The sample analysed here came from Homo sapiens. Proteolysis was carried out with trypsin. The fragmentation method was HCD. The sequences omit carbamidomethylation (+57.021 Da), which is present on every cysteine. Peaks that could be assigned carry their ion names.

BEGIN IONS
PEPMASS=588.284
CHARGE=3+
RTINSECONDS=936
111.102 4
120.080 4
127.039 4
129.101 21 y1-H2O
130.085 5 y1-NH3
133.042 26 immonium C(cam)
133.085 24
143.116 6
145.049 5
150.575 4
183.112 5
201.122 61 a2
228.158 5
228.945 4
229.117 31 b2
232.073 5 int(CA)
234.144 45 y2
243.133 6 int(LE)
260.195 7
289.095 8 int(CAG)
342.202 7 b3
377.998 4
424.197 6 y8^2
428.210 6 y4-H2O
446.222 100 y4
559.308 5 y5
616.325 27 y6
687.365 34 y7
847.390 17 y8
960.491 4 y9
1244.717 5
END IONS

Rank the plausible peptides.
DLLENSMLCAGIPDSK
Probability correct: 0.99
Next best: nothing close

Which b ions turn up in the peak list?
b2 and b3.

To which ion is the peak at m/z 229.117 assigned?
The peak at m/z 229.117 belongs to b2, i.e. the first 2 residues (DL), charge 1+.

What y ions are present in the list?
y2, y4, y5, y6, y7, y8 and y9.